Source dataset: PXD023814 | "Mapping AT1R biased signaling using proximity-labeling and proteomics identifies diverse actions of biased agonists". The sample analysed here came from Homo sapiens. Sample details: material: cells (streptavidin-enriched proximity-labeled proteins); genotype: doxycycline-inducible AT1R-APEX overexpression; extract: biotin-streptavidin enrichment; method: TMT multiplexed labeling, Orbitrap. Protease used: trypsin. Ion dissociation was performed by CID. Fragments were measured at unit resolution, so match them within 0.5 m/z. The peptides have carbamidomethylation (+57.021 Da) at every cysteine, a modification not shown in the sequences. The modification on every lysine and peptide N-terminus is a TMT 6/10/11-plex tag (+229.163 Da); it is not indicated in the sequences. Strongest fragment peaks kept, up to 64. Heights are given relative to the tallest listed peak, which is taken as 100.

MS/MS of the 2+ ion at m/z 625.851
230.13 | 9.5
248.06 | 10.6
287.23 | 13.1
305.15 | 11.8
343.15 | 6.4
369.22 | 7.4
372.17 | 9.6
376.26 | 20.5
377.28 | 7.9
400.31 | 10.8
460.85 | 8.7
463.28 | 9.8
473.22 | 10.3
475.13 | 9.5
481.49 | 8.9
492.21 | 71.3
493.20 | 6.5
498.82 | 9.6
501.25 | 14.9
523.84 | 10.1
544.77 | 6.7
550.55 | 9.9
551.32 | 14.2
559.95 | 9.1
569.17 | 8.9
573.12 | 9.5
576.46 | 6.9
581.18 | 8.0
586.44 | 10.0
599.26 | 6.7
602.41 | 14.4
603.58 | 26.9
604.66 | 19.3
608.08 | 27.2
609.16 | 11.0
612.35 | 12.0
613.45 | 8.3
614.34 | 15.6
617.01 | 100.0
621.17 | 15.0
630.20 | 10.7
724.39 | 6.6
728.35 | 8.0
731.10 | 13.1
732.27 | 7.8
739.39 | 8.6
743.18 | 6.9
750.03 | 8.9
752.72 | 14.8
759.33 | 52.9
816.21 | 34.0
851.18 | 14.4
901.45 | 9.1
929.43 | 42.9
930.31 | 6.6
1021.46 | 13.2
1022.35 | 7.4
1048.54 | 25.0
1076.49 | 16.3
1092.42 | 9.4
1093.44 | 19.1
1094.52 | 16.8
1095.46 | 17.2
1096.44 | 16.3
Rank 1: GLTEEGLFR
Estimated confidence: 0.99
Also possible: n/a
Modified residues: only the fixed ones
Calculated mass: 1249.6869 Da
Explained intensity: 46%
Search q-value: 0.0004
Source protein: Rho GTPase-activating protein 22 (ARHGAP22, Q7Z5H3)
Position in protein: 187-195
Neutral mass: 1249.687 Da
Ions assigned:
  287.23 b1
  372.17 a2
  400.31 b2
  473.22 a3
  492.21 y4
  493.20 y4 isotope
  501.25 b3
  612.35 b4-H2O
  617.01 precursor-H2O++
  621.17 y5
  630.20 b4
  759.33 b5
  816.21 b6
  901.45 a7
  929.43 b7
  930.31 b7 isotope
  1048.54 a8
  1076.49 b8